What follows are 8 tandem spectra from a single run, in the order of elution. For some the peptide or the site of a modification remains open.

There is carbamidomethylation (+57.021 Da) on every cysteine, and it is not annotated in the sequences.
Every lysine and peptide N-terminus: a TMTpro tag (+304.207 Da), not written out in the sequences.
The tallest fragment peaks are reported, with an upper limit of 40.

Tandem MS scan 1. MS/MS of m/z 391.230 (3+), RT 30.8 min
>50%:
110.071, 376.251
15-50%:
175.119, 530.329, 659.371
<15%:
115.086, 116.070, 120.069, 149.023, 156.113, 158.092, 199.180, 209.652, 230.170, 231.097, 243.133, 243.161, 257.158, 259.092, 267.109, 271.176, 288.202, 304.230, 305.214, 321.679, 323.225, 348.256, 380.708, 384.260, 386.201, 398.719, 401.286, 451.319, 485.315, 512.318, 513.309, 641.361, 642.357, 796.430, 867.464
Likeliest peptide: AHEELLR (99%)
PTMs: only the fixed ones; Molecular formula: C45[13C]7H87N13[15N]2O15; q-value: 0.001; Order not fixed by the main ion series: none
Annotation:
* 175.12 = y1
* 288.20 = y2
* 401.29 = y3
* 530.33 = y4
* 659.37 = y5
* 796.43 = y6
* 398.72 = y6++
* 376.25 = b1
* 513.31 = b2
* 257.16 = b2++
* 642.36 = b3
* 321.68 = b3++
* 386.20 = b4++
* 158.09 = y1-NH3
* 271.18 = y2-NH3
* 384.26 = y3-NH3
* 512.32 = y4-H2O
* 641.36 = y5-H2O
* 348.26 = a1
* 485.32 = a2
* 231.10 = internal-EE-CO
* 243.13 = internal-EL
* 259.09 = internal-EE
* 267.11 = internal-HE
* 110.07 = H immonium
* 305.21 = tag ion

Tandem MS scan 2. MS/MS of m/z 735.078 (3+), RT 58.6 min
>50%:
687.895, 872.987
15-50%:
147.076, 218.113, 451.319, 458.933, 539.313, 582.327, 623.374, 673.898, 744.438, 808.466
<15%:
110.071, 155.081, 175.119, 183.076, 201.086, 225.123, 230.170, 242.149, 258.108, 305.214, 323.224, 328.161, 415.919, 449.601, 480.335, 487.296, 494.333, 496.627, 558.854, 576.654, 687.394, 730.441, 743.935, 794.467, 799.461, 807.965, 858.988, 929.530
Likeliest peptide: KLHEEEIQELQAQ (99%)
PTMs: only the fixed ones; Molecular formula: C84[13C]14H161N21[15N]4O31; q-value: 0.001; Order not fixed by the main ion series: K1-H3
Annotation:
* 147.08 = y1
* 218.11 = y2
* 494.33 = b3++
* 558.85 = b4++
* 623.37 = b5++
* 687.90 = b6++
* 744.44 = b7++
* 808.47 = b8++
* 872.99 = b9++
* 929.53 = b10++
* 201.09 = y2-NH3
* 328.16 = y3-H2O
* 799.46 = b8-H2O++
* 242.15 = internal-IQ
* 258.11 = internal-QE
* 110.07 = H immonium
* 305.21 = tag ion

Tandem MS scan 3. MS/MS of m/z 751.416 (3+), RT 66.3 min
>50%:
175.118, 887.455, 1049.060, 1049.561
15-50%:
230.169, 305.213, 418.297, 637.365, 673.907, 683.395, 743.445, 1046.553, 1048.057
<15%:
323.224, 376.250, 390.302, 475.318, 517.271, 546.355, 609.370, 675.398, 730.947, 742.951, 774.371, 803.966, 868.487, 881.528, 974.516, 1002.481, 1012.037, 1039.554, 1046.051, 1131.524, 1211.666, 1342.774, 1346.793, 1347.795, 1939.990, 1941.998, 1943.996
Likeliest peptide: LQEKE[Methyl]DLQELNDR (50%); or LQE[Methyl]KEDLQELNDR (40%)
Annotation (top candidate):
* 175.12 = y1
* 517.27 = y4
* 774.37 = y6
* 887.46 = y7
* 1002.48 = y8
* 418.30 = b1
* 546.36 = b2
* 675.40 = b3
* 683.40 = b6++
* 803.97 = b8++
* 868.49 = b9++
* 1039.55 = b12++
* 390.30 = a1
* 305.21 = tag ion

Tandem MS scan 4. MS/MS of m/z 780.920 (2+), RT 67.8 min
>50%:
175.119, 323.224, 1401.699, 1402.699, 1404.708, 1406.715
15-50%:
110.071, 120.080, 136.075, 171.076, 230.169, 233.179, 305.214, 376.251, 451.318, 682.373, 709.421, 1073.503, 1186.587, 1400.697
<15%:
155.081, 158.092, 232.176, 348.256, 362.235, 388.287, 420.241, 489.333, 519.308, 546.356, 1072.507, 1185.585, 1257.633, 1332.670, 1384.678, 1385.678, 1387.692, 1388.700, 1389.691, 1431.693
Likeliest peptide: AIGYLNTGYQ[Deamidated]R (80%); or AIGYLN[Deamidated]TGYQR (15%)
Annotation (top candidate):
* 175.12 = y1
* 1072.51 = y9
* 1185.59 = y10
* 376.25 = b1
* 489.33 = b2
* 546.36 = b3
* 709.42 = b4
* 158.09 = y1-NH3
* 348.26 = a1
* 136.08 = Y immonium
* 305.21 = tag ion

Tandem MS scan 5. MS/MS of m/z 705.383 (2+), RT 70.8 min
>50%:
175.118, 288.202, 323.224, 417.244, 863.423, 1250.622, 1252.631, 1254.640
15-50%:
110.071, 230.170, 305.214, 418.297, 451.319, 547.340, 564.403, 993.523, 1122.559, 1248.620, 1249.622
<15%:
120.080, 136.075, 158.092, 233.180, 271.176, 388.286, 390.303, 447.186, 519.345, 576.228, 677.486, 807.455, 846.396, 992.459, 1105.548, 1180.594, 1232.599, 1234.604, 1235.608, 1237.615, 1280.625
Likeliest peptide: LEPYADQ[Deamidated]LR (99%)
PTMs: deamidation on Q7; Molecular formula: C57[13C]7H101N13[15N]2O20; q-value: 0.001; Order not fixed by the main ion series: P3-Y4, A5-D6
Annotation:
* 175.12 = y1
* 288.20 = y2
* 417.24 = y3
* 863.42 = y7
* 992.46 = y8
* 418.30 = b1
* 547.34 = b2
* 807.46 = b4
* 993.52 = b6
* 1122.56 = b7
* 158.09 = y1-NH3
* 271.18 = y2-NH3
* 846.40 = y7-NH3
* 390.30 = a1
* 519.35 = a2
* 447.19 = internal-PYAD
* 576.23 = internal-PYADQ[Deamidated]
* 136.08 = Y immonium
* 305.21 = tag ion

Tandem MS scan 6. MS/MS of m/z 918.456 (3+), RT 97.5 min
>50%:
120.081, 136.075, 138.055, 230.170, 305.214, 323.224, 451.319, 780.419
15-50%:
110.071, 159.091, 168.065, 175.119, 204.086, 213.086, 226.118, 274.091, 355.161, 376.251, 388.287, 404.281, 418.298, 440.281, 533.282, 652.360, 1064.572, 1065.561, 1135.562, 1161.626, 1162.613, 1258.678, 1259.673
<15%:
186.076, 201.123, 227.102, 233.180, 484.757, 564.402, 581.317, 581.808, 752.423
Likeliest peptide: EAFQPQ[Deamidated]EPDFPPPPPDLEQ[Deamidated]LR (85%)
PTMs: deamidation on Q6 and deamidation on Q19; Molecular formula: C120[13C]7H186N26[15N]2O40; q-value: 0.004; Order not fixed by the main ion series: E1-F3, P5-E7, P8-F10, P14-L20
Annotation:
* 175.12 = y1
* 484.76 = y8++
* 1065.56 = y9
* 533.28 = y9++
* 1162.61 = y10
* 581.81 = y10++
* 1259.67 = y11
* 652.36 = b3
* 780.42 = b4
* 1135.56 = b7
* 752.42 = a4
* 355.16 = internal-QPQ[Deamidated]
* 120.08 = F immonium
* 305.21 = tag ion

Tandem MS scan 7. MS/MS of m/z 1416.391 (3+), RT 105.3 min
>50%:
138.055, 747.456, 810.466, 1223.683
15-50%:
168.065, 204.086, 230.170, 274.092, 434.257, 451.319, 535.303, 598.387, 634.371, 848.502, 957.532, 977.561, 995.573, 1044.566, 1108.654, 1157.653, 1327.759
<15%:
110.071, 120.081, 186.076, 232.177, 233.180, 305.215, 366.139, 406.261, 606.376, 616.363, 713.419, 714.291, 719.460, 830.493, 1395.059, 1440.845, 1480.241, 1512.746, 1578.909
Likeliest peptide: ETVLTFIDPEGSEVDM[Oxidation]VEEIDHIGIISFPDFK at M+1 (70%); or ETVLTFIDP[Oxidation]EGSEVDMVEEIDHIGIISFPDFK at M+1 (30%)
Annotation (top candidate):
* 451.32 = y1
* 598.39 = y2
* 713.42 = y3
* 810.47 = y4
* 957.53 = y5
* 1044.57 = y6
* 1157.65 = y7
* 1327.76 = y9
* 1440.85 = y10
* 434.26 = b1
* 535.30 = b2
* 634.37 = b3
* 747.46 = b4
* 848.50 = b5
* 995.57 = b6
* 1108.65 = b7
* 1223.68 = b8
* 616.36 = b3-H2O
* 830.49 = b5-H2O
* 977.56 = b6-H2O
* 406.26 = a1
* 606.38 = a3
* 719.46 = a4
* 110.07 = H immonium
* 120.08 = F immonium
* 305.22 = tag ion

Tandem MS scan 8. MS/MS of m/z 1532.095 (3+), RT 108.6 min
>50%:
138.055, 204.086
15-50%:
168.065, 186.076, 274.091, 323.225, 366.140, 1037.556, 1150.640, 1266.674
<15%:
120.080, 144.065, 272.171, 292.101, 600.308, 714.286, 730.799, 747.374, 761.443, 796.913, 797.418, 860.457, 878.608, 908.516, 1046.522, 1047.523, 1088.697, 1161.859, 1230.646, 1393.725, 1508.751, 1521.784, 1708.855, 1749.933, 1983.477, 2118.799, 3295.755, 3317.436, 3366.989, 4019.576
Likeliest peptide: GLSQAFELDQQAFSVGLN[Deamidated]QAIAFTGDAYDAIGELFAEQPR at M+1 (65%); or GLSQAFELDQQAFSVGLNQ[Deamidated]AIAFTGDAYDAIGELFAEQPR at M+1 (15%); or GLSQAFELDQQAFSVGLNQAIAFTGDAYDAIGELFAEQPR at M+2 (10%)
Annotation (top candidate):
* 272.17 = y2
* 600.31 = y5
* 747.37 = y6
* 860.46 = y7
* 1046.52 = y9
* 1230.65 = y11
* 761.44 = b5
* 908.52 = b6
* 1037.56 = b7
* 1150.64 = b8
* 1393.73 = b10
* 1521.78 = b11
* 120.08 = F immonium
* 1047.52 = y9 iso1

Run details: Organism(s): Homo sapiens. Proteins were digested with trypsin. Instrument: Orbitrap Exploris 480 (fragmentation by HCD).